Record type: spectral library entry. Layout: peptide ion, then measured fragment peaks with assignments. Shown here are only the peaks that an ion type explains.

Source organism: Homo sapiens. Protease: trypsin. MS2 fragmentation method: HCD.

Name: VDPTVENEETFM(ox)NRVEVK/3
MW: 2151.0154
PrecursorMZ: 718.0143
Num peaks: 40
102.055 1 Imm-E
129.102 5 y1-H2O
130.087 3 y1-NH3
147.113 6 y1
171.113 9 internal PT-CO
173.129 1 internal TV-CO
181.097 5 internal PT-H2O
187.108 15 a2
199.108 14 internal PT
201.124 2 internal TV
215.103 18 b2
246.181 13 y2
280.166 5 internal PTV-H2O
296.124 2 internal DPT-H2O
298.176 2 internal PTV
314.135 2 internal DPT
395.193 4 b4-H2O
413.203 2 b4
427.219 3 internal PTVE
494.262 2 b5-H2O
570.299 2 y9^2
634.819 2 y10^2
646.648 100 y16^3
684.990 3 y17^3
685.326 4 y17^3 iso1
699.340 3 y11^2
756.361 9 y12^2
788.884 3 y13-CH4SO^2
811.880 2 y13-H2O^2
812.375 3 y13-NH3^2
820.884 24 y13^2
870.418 24 y14^2
888.941 3 y15-CH4SO^2
911.936 2 y15-H2O^2
920.942 16 y15^2
937.469 7 y16-CH4SO^2
960.463 2 y16-H2O^2
960.958 4 y16-NH3^2
969.468 32 y16^2
1026.982 4 y17^2
Reliability: 0.99

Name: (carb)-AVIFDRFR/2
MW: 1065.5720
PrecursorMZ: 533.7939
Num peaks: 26
86.097 100 Imm-L/I
87.056 11 a1
88.040 6 Imm-D
112.087 15 Imm-R-NH3
115.051 29 b1
120.081 16 Imm-F
175.119 39 y1
186.124 10 a2
214.119 62 b2
304.175 3 y2-H2O
322.186 14 y2
327.202 6 b3
427.238 16 y6^2
461.261 9 y3-NH3
476.773 13 y7^2
478.290 12 y3
525.280 49 p-NH3^2
576.288 20 y4-NH3
593.312 3 y4
722.368 5 y5-H2O
723.358 48 y5-NH3
740.376 8 y5
745.400 2 b6
835.450 6 y6-H2O
836.442 23 y6-NH3
853.462 6 y6
Reliability: 0.99

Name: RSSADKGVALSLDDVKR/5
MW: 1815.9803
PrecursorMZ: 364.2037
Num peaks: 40
129.103 34 internal GV-CO
157.097 6 internal GV
157.109 3 y1-H2O
173.129 100 internal LS-CO
175.119 39 y1
183.113 7 internal LS-H2O
201.124 21 internal LS
201.645 11 y3^2
229.119 4 internal LD
231.062 3 internal DD
244.140 3 b2
259.158 2 y4^2
286.186 4 y2-NH3
303.178 3 a3
303.214 27 y2
313.162 3 b3-H2O
316.151 3 internal SLD
316.672 7 y5^2
331.173 8 b3
342.675 5 b7-H2O^2
344.145 2 internal LDD
356.232 3 internal KGVA
373.214 6 y6^2
385.257 3 y3-NH3
401.216 3 b8^2
402.210 11 b4
402.282 33 y3
416.730 12 y7^2
436.733 4 b9^2
499.226 2 b5-H2O
500.210 4 b5-NH3
517.237 42 b5
517.310 30 y4
614.328 7 y5-H2O
615.316 6 y5-NH3
632.337 74 y5
645.332 9 b6
702.352 4 b7
745.418 6 y6
832.451 4 y7
Reliability: 0.99